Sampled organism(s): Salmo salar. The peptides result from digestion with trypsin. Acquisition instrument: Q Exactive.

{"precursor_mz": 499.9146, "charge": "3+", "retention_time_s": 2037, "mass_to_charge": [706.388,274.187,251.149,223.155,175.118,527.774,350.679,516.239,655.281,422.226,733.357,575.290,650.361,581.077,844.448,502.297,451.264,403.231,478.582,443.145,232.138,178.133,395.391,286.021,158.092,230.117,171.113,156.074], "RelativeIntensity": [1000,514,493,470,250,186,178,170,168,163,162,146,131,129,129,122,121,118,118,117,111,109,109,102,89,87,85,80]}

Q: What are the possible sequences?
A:
1. HLEAGM(+15.99)HGFVEVR | 99%

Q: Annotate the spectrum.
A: 158.092: y1-17, 175.118: y1, 223.155: a2, 251.149: b2, 274.187: y2, 403.231: y3, 422.226: y7^2, 478.582: precursor-64^3, 502.297: y4, 655.281: b6, 706.388: y6

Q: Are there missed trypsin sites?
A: It has none.

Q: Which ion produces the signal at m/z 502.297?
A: m/z: 502.297 | Ion: y4 | Description: the last 4 residues (VEVR), charge 1+